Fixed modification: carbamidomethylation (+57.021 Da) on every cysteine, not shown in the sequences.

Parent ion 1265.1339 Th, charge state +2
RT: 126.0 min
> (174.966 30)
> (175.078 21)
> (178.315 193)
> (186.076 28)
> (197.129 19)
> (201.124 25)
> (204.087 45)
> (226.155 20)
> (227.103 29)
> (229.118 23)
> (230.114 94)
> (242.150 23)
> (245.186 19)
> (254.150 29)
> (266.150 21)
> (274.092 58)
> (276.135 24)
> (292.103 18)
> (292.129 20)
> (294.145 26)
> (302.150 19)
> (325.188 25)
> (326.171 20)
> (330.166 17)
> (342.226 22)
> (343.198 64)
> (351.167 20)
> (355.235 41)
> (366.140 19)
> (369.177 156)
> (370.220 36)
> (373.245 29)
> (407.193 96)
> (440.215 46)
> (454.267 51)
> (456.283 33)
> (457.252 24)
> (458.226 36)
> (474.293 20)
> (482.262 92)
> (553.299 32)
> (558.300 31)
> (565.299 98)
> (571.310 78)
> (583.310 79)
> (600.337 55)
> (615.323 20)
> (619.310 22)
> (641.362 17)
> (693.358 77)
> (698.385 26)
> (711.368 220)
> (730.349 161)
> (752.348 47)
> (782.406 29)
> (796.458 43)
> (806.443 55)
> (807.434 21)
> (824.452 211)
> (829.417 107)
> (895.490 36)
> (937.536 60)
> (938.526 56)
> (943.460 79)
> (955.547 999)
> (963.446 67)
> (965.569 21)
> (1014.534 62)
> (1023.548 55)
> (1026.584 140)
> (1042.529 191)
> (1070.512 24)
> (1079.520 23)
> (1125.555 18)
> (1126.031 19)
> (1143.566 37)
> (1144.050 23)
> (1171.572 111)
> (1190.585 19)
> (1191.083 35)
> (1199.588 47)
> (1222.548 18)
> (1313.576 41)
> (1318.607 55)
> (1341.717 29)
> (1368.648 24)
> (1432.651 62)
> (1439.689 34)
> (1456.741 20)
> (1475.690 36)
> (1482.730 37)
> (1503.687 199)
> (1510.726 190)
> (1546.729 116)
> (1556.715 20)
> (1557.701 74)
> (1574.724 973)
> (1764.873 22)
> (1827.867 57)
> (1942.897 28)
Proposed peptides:
- RNVSTGDVNVEM[+15.9949]NAAPGVDLTQLL (0.99)
Modifications: oxidation on M12; Elemental formula: C105H177N31O39S; Mass error: -0.3 ppm; Source protein: Keratin, type I cytoskeletal 10 (KRT10, P13645); Species: Homo sapiens; Observed mass: 2528.253 Da; Residues the ladder does not order: R1-V3, P16-V18
Matched peaks:
- int VE-CO, 201.12
- int VE, 229.12
- int TQ, 230.11
- int QL, 242.15
- y2, 245.19
- int PGV, 254.15
- int APGV, 325.19
- int DLT, 330.17
- a3, 342.23
- int LTQ, 343.20
- y3-H2O, 355.24
- int PGVD, 369.18
- b3, 370.22
- y3, 373.25
- y4-H2O, 456.28
- b4, 457.25
- int DLTQ, 458.23
- y4, 474.29
- int PGVDL, 482.26
- b5, 558.30
- int PGVDLT, 583.31
- b6, 615.32
- b7, 730.35
- b14++, 752.35
- b8, 829.42
- y9-H2O, 937.54
- y9-NH3, 938.53
- b9, 943.46
- y9, 955.55
- b19-NH3++, 963.45
- a10, 1014.53
- y10, 1026.58
- b10, 1042.53
- b21-NH3++, 1070.51
- b11, 1171.57
- b23-H2O++, 1190.59
- b23-NH3++, 1191.08
- b23++, 1199.59
- b12, 1318.61
- b13-CH4SO, 1368.65
- b13, 1432.65
- b14-CH4SO, 1439.69
- a14, 1475.69
- b14, 1503.69
- b15-CH4SO, 1510.73
- a15, 1546.73
- b15-H2O, 1556.72
- b15-NH3, 1557.70
- b15, 1574.72
- b18, 1827.87
- b19, 1942.90

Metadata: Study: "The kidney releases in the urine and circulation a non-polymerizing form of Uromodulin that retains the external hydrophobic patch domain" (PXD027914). Source organism: Homo sapiens. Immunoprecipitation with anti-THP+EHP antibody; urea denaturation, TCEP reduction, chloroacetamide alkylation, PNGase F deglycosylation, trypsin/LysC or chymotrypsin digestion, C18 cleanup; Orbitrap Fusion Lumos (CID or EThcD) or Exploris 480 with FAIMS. Experimental condition: method: Orbitrap Fusion Lumos, chymotrypsin digest, EThcD. For digestion, chymotrypsin was used. Fragment ions were generated by HCD.